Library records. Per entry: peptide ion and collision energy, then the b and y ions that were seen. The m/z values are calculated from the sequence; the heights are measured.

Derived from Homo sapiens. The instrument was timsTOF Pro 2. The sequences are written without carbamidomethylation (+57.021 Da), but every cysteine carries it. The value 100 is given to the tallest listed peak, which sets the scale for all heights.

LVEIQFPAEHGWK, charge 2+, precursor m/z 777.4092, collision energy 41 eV
Ion at 342.2024, int. 100 <b3>
Ion at 390.2136, int. 89 <y3>
Ion at 455.2864, int. 93 <b4>
Ion at 527.2725, int. 53 <y4>
Ion at 583.3450, int. 40 <b5>
Ion at 656.3151, int. 58 <y5>
Ion at 824.4050, int. 77 <y7>
Ion at 971.4734, int. 42 <y8>
Ion at 1099.5320, int. 55 <y9>

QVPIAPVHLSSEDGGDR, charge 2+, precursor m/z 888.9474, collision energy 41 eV
Ion at 325.1870, int. 64 <b3>
Ion at 404.1888, int. 74 <y4>
Ion at 438.2711, int. 100 <b4>
Ion at 509.3082, int. 21 <b5>
Ion at 519.2158, int. 24 <y5>
Ion at 735.2904, int. 40 <y7>
Ion at 822.3224, int. 86 <y8>
Ion at 935.4065, int. 80 <y9>
Ion at 955.5724, int. 51 <b9>
Ion at 1072.4653, int. 46 <y10>
Ion at 1171.5338, int. 30 <y11>
Ion at 1268.5865, int. 43 <y12>
Ion at 1339.6237, int. 35 <y13>
Ion at 1452.7078, int. 22 <y14>
Ion at 1549.7605, int. 26 <y15>

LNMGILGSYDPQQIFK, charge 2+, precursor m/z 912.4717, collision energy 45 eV
Ion at 407.2653, int. 80 <y3>
Ion at 416.1962, int. 64 <b4>
Ion at 529.2803, int. 96 <b5>
Ion at 535.3239, int. 49 <y4>
Ion at 642.3643, int. 78 <b6>
Ion at 663.3824, int. 100 <y5>
Ion at 760.4352, int. 96 <y6>
Ion at 875.4622, int. 30 <y7>
Ion at 949.4811, int. 83 <b9>
Ion at 1038.5255, int. 94 <y8>
Ion at 1064.5081, int. 60 <b10>
Ion at 1125.5575, int. 56 <y9>
Ion at 1182.5790, int. 76 <y10>
Ion at 1295.6631, int. 65 <y11>
Ion at 1408.7471, int. 69 <y12>
Ion at 1417.6780, int. 29 <b13>

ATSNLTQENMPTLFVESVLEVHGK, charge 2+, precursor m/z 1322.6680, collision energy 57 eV
Ion at 341.1932, int. 76 <y3>
Ion at 487.2511, int. 75 <b5>
Ion at 682.3882, int. 100 <y6>
Ion at 716.3574, int. 89 <b7>
Ion at 845.4000, int. 100 <b8>
Ion at 868.4887, int. 9 <y8>
Ion at 959.4429, int. 13 <b9>
Ion at 997.5313, int. 33 <y9>
Ion at 1090.4834, int. 84 <b10>
Ion at 1243.6681, int. 77 <y11>
Ion at 1554.8527, int. 56 <y14>
Ion at 1647.8047, int. 68 <b15>

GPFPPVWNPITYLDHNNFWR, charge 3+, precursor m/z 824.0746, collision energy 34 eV
Ion at 399.2027, int. 60 <b4>
Ion at 437.2094, int. 73 <y6²⁺>
Ion at 781.4032, int. 30 <b7>
Ion at 788.3888, int. 54 <y12²⁺>
Ion at 873.4114, int. 38 <y6>
Ion at 895.4461, int. 24 <b8>
Ion at 938.4499, int. 29 <y14²⁺>
Ion at 988.4384, int. 44 <y7>
Ion at 1036.5105, int. 100 <y16²⁺>
Ion at 1085.0369, int. 37 <y17²⁺>
Ion at 1101.5225, int. 29 <y8>
Ion at 1158.5710, int. 63 <y18²⁺>
Ion at 1264.5858, int. 30 <y9>
Ion at 1597.8049, int. 5 <b14>

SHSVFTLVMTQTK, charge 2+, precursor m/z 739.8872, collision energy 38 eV
Ion at 225.0982, int. 82 <b2>
Ion at 312.1302, int. 81 <b3>
Ion at 411.1987, int. 65 <b4>
Ion at 477.2668, int. 44 <y4>
Ion at 608.3073, int. 41 <y5>
Ion at 659.3148, int. 50 <b6>
Ion at 707.3756, int. 100 <y6>
Ion at 772.3988, int. 38 <b7>
Ion at 820.4597, int. 46 <y7>
Ion at 871.4672, int. 31 <b8>
Ion at 921.5074, int. 6 <y8>
Ion at 1068.5758, int. 41 <y9>
Ion at 1167.6442, int. 73 <y10>
Ion at 1254.6763, int. 18 <y11>

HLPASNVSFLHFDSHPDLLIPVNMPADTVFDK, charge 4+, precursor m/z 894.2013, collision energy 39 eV
Ion at 251.1503, int. 49 <b2>
Ion at 262.1397, int. 52 <y2>
Ion at 409.2082, int. 41 <y3>
Ion at 446.7242, int. 45 <y8²⁺>
Ion at 508.2766, int. 32 <y4>
Ion at 512.2444, int. 19 <y9²⁺>
Ion at 533.7877, int. 68 <b10²⁺>
Ion at 569.2659, int. 42 <y10²⁺>
Ion at 609.3243, int. 48 <y5>
Ion at 667.3265, int. 100 <y12²⁺>
Ion at 719.3835, int. 36 <b7>
Ion at 723.8685, int. 45 <y13²⁺>
Ion at 724.3512, int. 19 <y6>
Ion at 733.3647, int. 37 <b13²⁺>
Ion at 795.3883, int. 35 <y7>
Ion at 806.4155, int. 39 <b8>
Ion at 845.4102, int. 19 <b15²⁺>
Ion at 892.4411, int. 40 <y8>
Ion at 894.4661, int. 13 <y16²⁺>
Ion at 953.4839, int. 42 <b9>
Ion at 1007.9921, int. 26 <b18²⁺>
Ion at 1011.5219, int. 34 <y18²⁺>
Ion at 1023.4816, int. 32 <y9>
Ion at 1064.5342, int. 41 <b19²⁺>
Ion at 1066.5680, int. 23 <b10>
Ion at 1121.0762, int. 37 <b20²⁺>
Ion at 1137.5245, int. 21 <y10>
Ion at 1169.6025, int. 28 <b21²⁺>
Ion at 1236.5929, int. 43 <y11>
Ion at 1333.6456, int. 62 <y12>
Ion at 1446.7297, int. 35 <y13>
Ion at 1477.7415, int. 26 <y26²⁺>

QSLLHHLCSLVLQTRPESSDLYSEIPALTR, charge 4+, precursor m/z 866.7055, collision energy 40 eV
Ion at 279.1739, int. 61 <y5²⁺>
Ion at 389.2507, int. 66 <y3>
Ion at 442.2660, int. 51 <b4>
Ion at 460.2878, int. 45 <y4>
Ion at 495.2529, int. 30 <b8²⁺>
Ion at 538.7689, int. 100 <b9²⁺>
Ion at 557.3406, int. 66 <y5>
Ion at 579.3250, int. 53 <b5>
Ion at 595.3110, int. 57 <b10²⁺>
Ion at 644.8452, int. 30 <b11²⁺>
Ion at 670.4246, int. 70 <y6>
Ion at 701.3872, int. 12 <b12²⁺>
Ion at 799.4672, int. 23 <y7>
Ion at 815.9403, int. 51 <b14²⁺>
Ion at 829.4679, int. 28 <b7>
Ion at 886.4993, int. 46 <y8>
Ion at 917.4707, int. 78 <y16²⁺>
Ion at 1007.0386, int. 10 <b17²⁺>
Ion at 1032.0238, int. 45 <y18²⁺>
Ion at 1050.5546, int. 26 <b18²⁺>
Ion at 1088.5659, int. 44 <y19²⁺>
Ion at 1151.5841, int. 32 <b20²⁺>
Ion at 1189.6146, int. 35 <b10>
Ion at 1194.6421, int. 29 <y21²⁺>
Ion at 1208.1261, int. 30 <b21²⁺>
Ion at 1397.6951, int. 33 <b24²⁺>

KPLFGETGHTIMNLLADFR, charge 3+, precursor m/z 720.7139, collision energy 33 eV
Ion at 161.5973, int. 5 <y2²⁺>
Ion at 322.1874, int. 36 <y2>
Ion at 339.2391, int. 51 <b3>
Ion at 484.2534, int. 60 <b9²⁺>
Ion at 508.2514, int. 47 <y4>
Ion at 534.7773, int. 67 <b10²⁺>
Ion at 744.8850, int. 59 <y13²⁺>
Ion at 770.4030, int. 44 <b14²⁺>
Ion at 837.9171, int. 100 <y15²⁺>
Ion at 848.4625, int. 65 <y7>
Ion at 1016.5197, int. 37 <y18²⁺>
Ion at 1092.5870, int. 28 <y9>